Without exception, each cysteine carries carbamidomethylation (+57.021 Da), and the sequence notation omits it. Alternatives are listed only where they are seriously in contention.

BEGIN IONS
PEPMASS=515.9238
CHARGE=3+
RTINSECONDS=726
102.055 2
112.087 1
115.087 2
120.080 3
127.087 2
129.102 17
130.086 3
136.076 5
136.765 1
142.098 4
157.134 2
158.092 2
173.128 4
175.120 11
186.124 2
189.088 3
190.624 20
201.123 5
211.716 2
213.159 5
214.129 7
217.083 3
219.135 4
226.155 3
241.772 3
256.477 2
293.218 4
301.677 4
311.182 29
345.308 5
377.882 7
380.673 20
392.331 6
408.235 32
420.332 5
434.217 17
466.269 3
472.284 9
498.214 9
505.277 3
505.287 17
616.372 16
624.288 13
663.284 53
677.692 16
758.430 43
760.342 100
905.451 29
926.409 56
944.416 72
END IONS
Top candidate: RGPPPPPSPGGDMQR [99%]
Modified residues: none | Calculated monoisotopic mass: 1544.7518 Da | Share of listed intensity explained: 61% | Bonds covered: 9 of 14 | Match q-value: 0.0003 | Source protein: MI domain-containing protein (CHLRE_17g696250v5, A0A2K3CNL9) | Species: Chlamydomonas reinhardtii | Precursor neutral mass: 1544.750 Da | Order taken from the database: R1-G2, P7-S8, G10-D12, M13-Q14
Fragment annotation:
imm R-NH3 112.087
y1-NH3+ 158.092
y1+ 175.120
b2+ 214.129
b6++ 301.677
b3+ 311.182
y7++ 380.673
b4+ 408.235
y3+ 434.217
b5+ 505.287
y6+ 663.284
y7+ 760.342
y9-H2O+ 926.409
y9+ 944.416

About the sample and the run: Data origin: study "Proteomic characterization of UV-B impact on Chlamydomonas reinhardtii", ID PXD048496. The sample was sourced from Chlamydomonas reinhardtii. Cells disrupted with glass beads; membrane-enriched pellet solubilized in SDS/Laemmli, stacked in NuPAGE gel, in-gel trypsin digestion; nanoLC-MS/MS on a C18 column with 120-min gradient, Q Exactive HF, label-free. Sample details: material: cells, membrane-enriched pellet; treatment: control (UV-B blocked); time: 16 h; medium: High Salt Medium. The protease here was trypsin. The spectra were recorded on Q Exactive HF.